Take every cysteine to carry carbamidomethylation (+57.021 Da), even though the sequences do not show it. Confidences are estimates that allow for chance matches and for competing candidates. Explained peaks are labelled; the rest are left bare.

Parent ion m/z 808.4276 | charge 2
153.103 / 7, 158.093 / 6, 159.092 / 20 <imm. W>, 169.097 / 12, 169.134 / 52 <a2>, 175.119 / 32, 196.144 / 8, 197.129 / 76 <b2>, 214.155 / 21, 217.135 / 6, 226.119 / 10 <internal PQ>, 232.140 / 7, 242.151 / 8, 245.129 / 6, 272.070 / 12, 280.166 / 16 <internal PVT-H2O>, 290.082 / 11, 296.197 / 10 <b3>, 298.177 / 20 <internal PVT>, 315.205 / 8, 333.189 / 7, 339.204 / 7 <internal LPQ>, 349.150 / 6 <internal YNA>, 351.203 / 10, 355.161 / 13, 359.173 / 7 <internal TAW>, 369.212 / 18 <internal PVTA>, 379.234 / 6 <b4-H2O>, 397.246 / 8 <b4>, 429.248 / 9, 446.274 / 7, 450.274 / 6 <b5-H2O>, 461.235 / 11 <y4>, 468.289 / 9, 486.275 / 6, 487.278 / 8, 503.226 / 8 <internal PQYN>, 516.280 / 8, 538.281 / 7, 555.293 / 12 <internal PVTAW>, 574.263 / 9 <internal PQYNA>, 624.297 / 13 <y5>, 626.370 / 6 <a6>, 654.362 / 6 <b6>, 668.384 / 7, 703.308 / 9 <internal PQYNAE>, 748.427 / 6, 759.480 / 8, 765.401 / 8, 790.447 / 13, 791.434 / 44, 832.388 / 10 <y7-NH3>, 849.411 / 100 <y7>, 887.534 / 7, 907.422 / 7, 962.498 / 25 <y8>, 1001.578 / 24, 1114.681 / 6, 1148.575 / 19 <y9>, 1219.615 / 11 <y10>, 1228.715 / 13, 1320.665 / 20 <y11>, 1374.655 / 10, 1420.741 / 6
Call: VPVTAWLPQYNAEK (very high)
Theoretical neutral mass: 1614.8406 Da
Precursor error: +0.0 ppm
Matched intensity: 57%
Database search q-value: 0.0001
Organism: Bombyx mori
Measured neutral mass: 1614.841 Da
Order not shown by the fragments: V1-P2, P8-Q9, N11-K14

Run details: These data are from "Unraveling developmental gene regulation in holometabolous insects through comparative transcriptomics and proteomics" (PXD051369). The biological material was derived from Bombyx mori. Sample conditions: material: whole animal; time: egg, freshly laid (white); stage: egg. Digestion was done with trypsin. MS/MS on Orbitrap Exploris 480, fragmentation by HCD.